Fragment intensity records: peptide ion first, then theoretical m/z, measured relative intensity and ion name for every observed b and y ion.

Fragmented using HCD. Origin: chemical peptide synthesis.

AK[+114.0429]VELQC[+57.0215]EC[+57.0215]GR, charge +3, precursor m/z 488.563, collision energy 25
175.119	2	y1
232.140	9	y2
261.110	2	y4^2+
271.650	3	b4^2+
314.182	11	b2
328.192	8	b5^2+
341.126	16	y5^2+
392.171	29	y3
392.222	8	b6^2+
405.155	7	y6^2+
413.251	7	b3
461.697	4	y7^2+
472.237	3	b7^2+
521.214	43	y4
542.293	37	b4
575.753	4	y9^2+
655.377	37	b5
681.244	100	y5
696.822	1	y10^2+
783.436	13	b6
809.303	8	y6
922.387	2	y7
943.467	1	b7

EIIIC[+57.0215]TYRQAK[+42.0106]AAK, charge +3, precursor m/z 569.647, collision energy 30
147.113	11	y1
218.150	6	y2
243.134	11	b2
289.187	5	y3
356.218	1	b3
489.280	5	y8^2+
539.804	16	y9^2+
619.819	100	y10^2+
658.388	1	y6
676.361	93	y11^2+
732.903	74	y12^2+
789.445	2	y13^2+
1078.600	1	y9
1238.631	1	y10

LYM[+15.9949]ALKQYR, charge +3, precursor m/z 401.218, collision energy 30
175.119	22	y1
277.155	4	b2
297.672	9	y4^2+
338.182	22	y2
354.214	12	y5^2+
389.732	31	y6^2+
424.190	4	b3
463.250	64	y7^2+
466.241	58	y3
544.781	85	y8^2+
594.336	73	y4
707.420	43	y5
778.457	100	y6
925.492	6	y7

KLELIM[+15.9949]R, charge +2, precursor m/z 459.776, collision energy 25
175.119	7	y1
242.186	17	b2
322.154	5	y2
371.229	11	b3
395.728	3	y6^2+
435.238	13	y3
484.313	11	b4
548.323	24	y4
597.397	3	b5
677.365	100	y5
744.432	2	b6
790.449	88	y6

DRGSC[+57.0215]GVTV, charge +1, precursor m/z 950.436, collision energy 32
219.134	4	y2
272.135	19	b2
416.189	4	b4
576.219	5	b5
633.241	5	b6
732.309	8	b7
833.357	17	b8
835.409	100	y8

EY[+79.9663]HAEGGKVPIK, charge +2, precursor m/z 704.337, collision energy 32
147.113	23	y1
260.197	10	y2
357.250	100	y3
373.080	3	b2
456.318	12	y4
476.682	2	b8^2+
510.138	27	b3
518.301	36	y10^2+
526.216	5	b9^2+
574.742	10	b10^2+
581.176	17	b4
584.413	2	y5
631.284	9	b11^2+
639.816	9	y11^2+
641.434	3	y6
698.456	22	y7
710.218	19	b5
767.240	4	b6
824.261	6	b7
827.499	20	y8
898.536	23	y9
952.356	20	b8
1035.595	6	y10
1051.424	16	b9
1261.561	4	b11